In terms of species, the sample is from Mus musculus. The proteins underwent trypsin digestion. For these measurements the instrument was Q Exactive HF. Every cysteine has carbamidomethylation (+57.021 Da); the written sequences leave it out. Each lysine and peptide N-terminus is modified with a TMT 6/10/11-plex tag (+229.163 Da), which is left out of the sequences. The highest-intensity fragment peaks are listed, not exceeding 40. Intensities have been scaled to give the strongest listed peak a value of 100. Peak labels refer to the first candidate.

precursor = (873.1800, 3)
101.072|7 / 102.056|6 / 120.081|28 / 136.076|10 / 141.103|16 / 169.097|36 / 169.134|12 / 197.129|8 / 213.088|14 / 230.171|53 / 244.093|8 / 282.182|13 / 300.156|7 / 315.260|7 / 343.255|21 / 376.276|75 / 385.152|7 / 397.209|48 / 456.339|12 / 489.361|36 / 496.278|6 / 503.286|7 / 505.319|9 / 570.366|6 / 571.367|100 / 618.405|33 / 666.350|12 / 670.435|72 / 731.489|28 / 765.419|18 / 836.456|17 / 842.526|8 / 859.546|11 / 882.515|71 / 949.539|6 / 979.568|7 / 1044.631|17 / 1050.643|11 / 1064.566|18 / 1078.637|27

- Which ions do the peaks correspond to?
  571.37 is b_3, 376.28 is y_1, 670.44 is b_4, 882.52 is b_6, 230.17 is intact tag, 397.21 is internal PALD, 169.10 is internal PA, 489.36 is y_2, 618.41 is y_3, 731.49 is y_4, 1078.64 is b_8, 343.26 is b_1, 1044.63 is y_7, 141.10 is internal PA-CO, 213.09 is internal PD, 282.18 is internal PAL, 456.34 is b_2, 169.13 is internal VP-CO, 859.55 is y_5, 1050.64 is a_8, 197.13 is internal VP, 842.53 is y_5-NH3, 300.16 is internal ALD, 101.07 is imm. Q, 315.26 is a_1, 979.57 is b_7, 102.06 is imm. E, 496.28 is internal PALDV

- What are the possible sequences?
  LIDVPDPVPALDVGQQLEIK
Probability: 99%

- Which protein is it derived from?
  Homeobox protein cut-like 1 (Cux1, P53564), residues 85 to 104.

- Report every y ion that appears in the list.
  y1, y2, y3, y4, y5 and y7.

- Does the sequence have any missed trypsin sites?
  No site was missed.

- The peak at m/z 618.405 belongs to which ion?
  m/z: 618.405 | Ion: y_3 | Description: the last 3 residues (EIK), charge 1+